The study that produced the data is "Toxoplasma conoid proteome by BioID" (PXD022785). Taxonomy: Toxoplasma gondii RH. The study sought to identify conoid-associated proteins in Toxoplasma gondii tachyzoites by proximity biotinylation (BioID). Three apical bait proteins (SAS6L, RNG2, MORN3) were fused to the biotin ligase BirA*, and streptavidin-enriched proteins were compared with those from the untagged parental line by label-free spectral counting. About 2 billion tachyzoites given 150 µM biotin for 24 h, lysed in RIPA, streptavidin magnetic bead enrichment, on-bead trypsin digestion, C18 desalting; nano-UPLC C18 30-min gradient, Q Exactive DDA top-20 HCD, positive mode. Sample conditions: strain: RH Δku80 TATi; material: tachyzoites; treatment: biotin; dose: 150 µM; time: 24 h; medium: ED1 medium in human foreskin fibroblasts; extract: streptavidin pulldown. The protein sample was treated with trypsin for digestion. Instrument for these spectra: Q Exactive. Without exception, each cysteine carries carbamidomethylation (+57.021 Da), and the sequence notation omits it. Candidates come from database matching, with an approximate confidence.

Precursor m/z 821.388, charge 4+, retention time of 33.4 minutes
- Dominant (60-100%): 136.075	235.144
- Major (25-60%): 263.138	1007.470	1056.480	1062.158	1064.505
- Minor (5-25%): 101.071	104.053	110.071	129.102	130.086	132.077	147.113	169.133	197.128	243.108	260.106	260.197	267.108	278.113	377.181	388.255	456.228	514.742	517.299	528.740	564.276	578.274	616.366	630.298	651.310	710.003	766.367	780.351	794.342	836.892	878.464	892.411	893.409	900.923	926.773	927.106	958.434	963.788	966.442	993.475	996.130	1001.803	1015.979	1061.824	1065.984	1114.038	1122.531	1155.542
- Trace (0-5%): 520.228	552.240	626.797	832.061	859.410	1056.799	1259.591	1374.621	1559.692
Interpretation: VYNQGVEHEVPVMQINADHEDFDVEQIK, very strong, 99%
Calculated mass: 3281.5299 Da | Explained intensity: 85% | Backbone bonds with an ion: 20 of 27 | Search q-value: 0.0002 | Taxon: Toxoplasma gondii | Observed mass: 3281.523 Da | Residues the ladder does not order: G5-E9, N16-A17, E20-D21, F22-D23
Explained peaks:
| m/z | ion |
|---|---|
| 147.11 | y1 |
| 260.20 | y2 |
| 388.26 | y3 |
| 517.30 | y4 |
| 616.37 | y5 |
| 878.46 | y7 |
| 1122.53 | y9 |
| 1259.59 | y10 |
| 630.30 | y10^2 |
| 1374.62 | y11 |
| 1559.69 | y13 |
| 780.35 | y13^2 |
| 836.89 | y14^2 |
| 900.92 | y15^2 |
| 966.44 | y16^2 |
| 1015.98 | y17^2 |
| 1064.51 | y18^2 |
| 710.00 | y18^3 |
| 1114.04 | y19^2 |
| 926.77 | y24^3 |
| 1007.47 | y26^3 |
| 1061.82 | y27^3 |
| 263.14 | b2 |
| 377.18 | b3 |
| 1056.48 | b9 |
| 528.74 | b9^2 |
| 1155.54 | b10 |
| 578.27 | b10^2 |
| 626.80 | b11^2 |
| 129.10 | y1-18 |
| 130.09 | y1-17 |
| 892.41 | y15-17^2 |
| 520.23 | b9-17^2 |
| 235.14 | a2 |
| 169.13 | int(VP-28) |
| 197.13 | int(VP) |
| 243.11 | int(NQ) |
| 260.11 | int(MQ) |
| 267.11 | int(EH) |
| 278.11 | int(YN) |
| 456.23 | int(PVMQ) |
| 101.07 | immonium Q |
| 104.05 | immonium M |
| 110.07 | immonium H |
| 136.08 | immonium Y |
| 927.11 | y24^3 M+1 |
| 1062.16 | y27^3 M+1 |